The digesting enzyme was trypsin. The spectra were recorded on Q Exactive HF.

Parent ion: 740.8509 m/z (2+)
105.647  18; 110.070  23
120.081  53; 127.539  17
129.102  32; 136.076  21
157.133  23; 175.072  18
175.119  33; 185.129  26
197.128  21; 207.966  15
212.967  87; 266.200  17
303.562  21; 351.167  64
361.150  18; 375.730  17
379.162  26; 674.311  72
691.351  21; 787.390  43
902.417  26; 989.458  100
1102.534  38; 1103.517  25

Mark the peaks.
| m/z | ion |
|---|---|
| 120.081 | imm(F) |
| 175.072 | b2 |
| 175.119 | y1 |
| 351.167 | a4 |
| 361.150 | b4-18 |
| 379.162 | b4 |
| 674.311 | y6 |
| 787.390 | y7 |
| 902.417 | y8 |
| 989.458 | y9 |
| 1102.534 | y10 |

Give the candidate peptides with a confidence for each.
SSGFISDLPSEEGR
Chance of being right: 99%
Could also be: nothing close

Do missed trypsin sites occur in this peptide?
No.